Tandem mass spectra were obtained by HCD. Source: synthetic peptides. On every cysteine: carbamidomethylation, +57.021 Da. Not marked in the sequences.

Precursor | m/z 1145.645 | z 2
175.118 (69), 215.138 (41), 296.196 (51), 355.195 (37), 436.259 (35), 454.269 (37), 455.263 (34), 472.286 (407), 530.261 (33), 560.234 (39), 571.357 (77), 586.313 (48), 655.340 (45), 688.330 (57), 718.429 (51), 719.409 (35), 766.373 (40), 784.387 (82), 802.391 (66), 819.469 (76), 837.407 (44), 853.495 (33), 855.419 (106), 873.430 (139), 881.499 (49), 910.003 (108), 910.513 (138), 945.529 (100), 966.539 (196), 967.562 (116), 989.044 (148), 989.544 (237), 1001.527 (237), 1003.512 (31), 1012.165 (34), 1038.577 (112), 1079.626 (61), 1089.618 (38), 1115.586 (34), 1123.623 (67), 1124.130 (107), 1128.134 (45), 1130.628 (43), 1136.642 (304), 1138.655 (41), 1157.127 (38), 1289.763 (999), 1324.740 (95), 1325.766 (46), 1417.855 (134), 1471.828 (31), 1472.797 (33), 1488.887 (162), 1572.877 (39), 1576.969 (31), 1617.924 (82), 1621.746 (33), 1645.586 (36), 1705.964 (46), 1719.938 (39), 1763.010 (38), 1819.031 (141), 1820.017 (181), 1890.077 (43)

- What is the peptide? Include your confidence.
  LTVSAGGSEAKPLIFTFVPTVR
How sure: 0.99

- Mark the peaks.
  1289.763 → y(11)
472.286 → y(4)
1136.642 → precursor-H2O^2+
1001.527 → b(11)
989.544 → y(19)^2+ isotope
966.539 → y(8)
1488.887 → y(13)
989.044 → y(19)^2+
1819.031 → b(18)
873.430 → b(10)
910.513 → b(18)^2+ isotope
1417.855 → y(12)
1038.577 → y(20)^2+
910.003 → b(18)^2+
855.419 → b(10)-H2O
945.529 → y(18)^2+
1324.740 → b(14)
1617.924 → y(14)
784.387 → b(9)-H2O
571.357 → y(5)
819.469 → y(7)
175.118 → y(1)
802.391 → b(9)
1079.626 → y(9)
296.196 → b(3)-H2O
718.429 → y(6)
881.499 → y(16)^2+
586.313 → b(7)
655.340 → b(8)-H2O
1890.077 → y(18)
215.138 → b(2)
1719.938 → b(17)
1572.877 → b(16)
454.269 → b(5)-H2O
719.409 → internal PLIFTF
455.263 → y(4)-NH3
1471.828 → b(15)

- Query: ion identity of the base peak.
  At m/z 1289.763: y(11), corresponding to the last 11 residues (PLIFTFVPTVR), charge 1+.